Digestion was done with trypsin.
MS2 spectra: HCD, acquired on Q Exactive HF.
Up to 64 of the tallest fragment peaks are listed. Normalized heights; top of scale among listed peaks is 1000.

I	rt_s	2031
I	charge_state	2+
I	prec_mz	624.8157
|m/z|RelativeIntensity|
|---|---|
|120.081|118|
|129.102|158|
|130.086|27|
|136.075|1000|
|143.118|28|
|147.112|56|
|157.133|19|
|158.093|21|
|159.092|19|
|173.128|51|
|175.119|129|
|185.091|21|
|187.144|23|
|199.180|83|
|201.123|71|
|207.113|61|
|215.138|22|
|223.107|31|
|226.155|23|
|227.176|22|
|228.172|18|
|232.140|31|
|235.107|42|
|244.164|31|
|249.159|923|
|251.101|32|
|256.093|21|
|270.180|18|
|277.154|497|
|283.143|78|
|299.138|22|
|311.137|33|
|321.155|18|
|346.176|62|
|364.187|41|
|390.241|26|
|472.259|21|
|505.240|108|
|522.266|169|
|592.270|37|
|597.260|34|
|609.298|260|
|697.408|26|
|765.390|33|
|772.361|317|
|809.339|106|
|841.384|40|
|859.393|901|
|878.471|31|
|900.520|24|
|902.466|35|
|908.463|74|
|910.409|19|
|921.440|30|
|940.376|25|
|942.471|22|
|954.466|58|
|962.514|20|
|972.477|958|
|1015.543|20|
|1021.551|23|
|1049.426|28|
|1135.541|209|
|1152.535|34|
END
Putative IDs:
1. IYLSYSPSYR - near certain, 99%
Modified residues: none; Calculated mass: 1247.6186 Da; Error: -1.4 ppm; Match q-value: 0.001; Residues whose order the peaks leave open: P7-Y9
Ions assigned: y_1 +R at 175.119; y_4 +PSY at 522.266; y_5 +S at 609.298; y_6 +Y at 772.361; y_7 +S at 859.393; y_8 +L at 972.477; y_9 +Y at 1135.541; b_2 +IY at 277.154; b_3 +L at 390.241; y_1-NH3 at 158.093; y_2-NH3 at 321.155; y_4-NH3 at 505.240; y_5-NH3 at 592.270; y_7-H2O at 841.384; y_8-H2O at 954.466; a_2 at 249.159; internal LS-CO at 173.128; internal SP at 185.091; internal LS at 201.123; internal SY-CO at 223.107; internal SY at 251.101; internal YLS-H2O at 346.176; internal YLS at 364.187; immonium Y at 136.075